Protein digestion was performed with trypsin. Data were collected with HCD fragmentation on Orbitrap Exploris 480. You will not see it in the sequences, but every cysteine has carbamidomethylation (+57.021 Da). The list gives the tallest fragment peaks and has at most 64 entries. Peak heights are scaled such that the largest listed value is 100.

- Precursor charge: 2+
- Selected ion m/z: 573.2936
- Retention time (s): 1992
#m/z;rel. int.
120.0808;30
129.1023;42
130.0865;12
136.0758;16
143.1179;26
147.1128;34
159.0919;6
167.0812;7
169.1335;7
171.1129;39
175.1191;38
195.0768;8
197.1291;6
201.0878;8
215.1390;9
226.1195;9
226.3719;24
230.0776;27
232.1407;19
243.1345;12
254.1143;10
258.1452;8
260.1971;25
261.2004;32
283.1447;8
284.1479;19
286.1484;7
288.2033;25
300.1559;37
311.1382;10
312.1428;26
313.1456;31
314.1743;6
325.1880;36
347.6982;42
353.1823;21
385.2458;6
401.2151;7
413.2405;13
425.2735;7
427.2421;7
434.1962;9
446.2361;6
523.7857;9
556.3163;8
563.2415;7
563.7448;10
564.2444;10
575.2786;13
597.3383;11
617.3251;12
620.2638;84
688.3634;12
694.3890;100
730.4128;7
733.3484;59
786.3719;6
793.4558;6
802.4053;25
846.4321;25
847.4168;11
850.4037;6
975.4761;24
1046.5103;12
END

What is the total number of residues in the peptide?
11 residues long.

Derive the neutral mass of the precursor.
1144.573 Da = 2 × (m/z − 1.00728).

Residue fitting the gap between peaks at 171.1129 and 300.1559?
The two peaks differ by 129.0430; this matches glutamate (E), residue mass 129.0426.

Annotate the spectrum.
- 175.1191: y1
- 232.1407: y2
- 434.1962: y4
- 563.2415: y5
- 620.2638: y6
- 733.3484: y7
- 846.4321: y8
- 975.4761: y9
- 1046.5103: y10
- 171.1129: b2
- 300.1559: b3
- 413.2405: b4
- 143.1179: a2
- 385.2458: a4

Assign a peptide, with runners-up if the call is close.
VAELLGESDGR (prob. 0.99)

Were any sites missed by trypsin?
Count: 0.

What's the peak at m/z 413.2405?
Assignment for m/z 413.2405: b4, i.e. the first 4 residues (VAEL), charge 1+.

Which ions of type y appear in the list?
y1, y2, y4, y5, y6, y7, y8, y9 and y10.

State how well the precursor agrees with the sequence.
The mass error is +0.2 ppm, as the calculated m/z is 573.2935.